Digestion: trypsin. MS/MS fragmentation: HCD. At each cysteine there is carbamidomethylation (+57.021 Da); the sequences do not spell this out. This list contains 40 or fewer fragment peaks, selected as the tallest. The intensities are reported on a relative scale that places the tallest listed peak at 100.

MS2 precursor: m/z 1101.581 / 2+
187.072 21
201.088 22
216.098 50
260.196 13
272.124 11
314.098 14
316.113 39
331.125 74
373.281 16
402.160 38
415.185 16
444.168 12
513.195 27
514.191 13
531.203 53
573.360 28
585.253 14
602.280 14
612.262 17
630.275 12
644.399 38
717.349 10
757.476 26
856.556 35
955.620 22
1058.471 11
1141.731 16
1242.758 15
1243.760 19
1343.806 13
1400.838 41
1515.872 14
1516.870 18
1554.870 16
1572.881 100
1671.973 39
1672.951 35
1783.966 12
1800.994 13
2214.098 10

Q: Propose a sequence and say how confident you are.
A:
#1 SQDAEVGDGTTSVVVLAAEILK | near certain

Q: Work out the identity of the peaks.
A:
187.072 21 internal DA
201.088 22 internal AE
216.098 50 b_2
260.196 13 y_2
272.124 11 internal VGD
314.098 14 b_3-NH3
316.113 39 internal DAE
331.125 74 b_3
373.281 16 y_3
402.160 38 b_4
415.185 16 internal DAEV
444.168 12 unassigned
513.195 27 b_5-H2O
514.191 13 unassigned
531.203 53 b_5
573.360 28 y_5
585.253 14 unassigned
602.280 14 a_6
612.262 17 b_6-H2O
630.275 12 b_6
644.399 38 y_6
717.349 10 unassigned
757.476 26 y_7
856.556 35 y_8
955.620 22 y_9
1058.471 11 unassigned
1141.731 16 y_11
1242.758 15 y_12
1243.760 19 y_12+i
1343.806 13 y_13
1400.838 41 y_14
1515.872 14 y_15
1516.870 18 y_15+i
1554.870 16 y_16-H2O
1572.881 100 y_16
1671.973 39 y_17
1672.951 35 unassigned
1783.966 12 y_18-NH3
1800.994 13 y_18
2214.098 10 unassigned

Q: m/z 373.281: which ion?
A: The peak at m/z 373.281 comes from y_3, that is, the last 3 residues (ILK), charge 1+.

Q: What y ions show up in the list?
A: y2, y3, y5, y6, y7, y8, y9, y11, y12, y13, y14, y15, y16, y17 and y18.

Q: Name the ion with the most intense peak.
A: For m/z 1572.881, the assignment is y_16: the last 16 residues (GDGTTSVVVLAAEILK), charge 1+.

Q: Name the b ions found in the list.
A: b2, b3, b4, b5 and b6.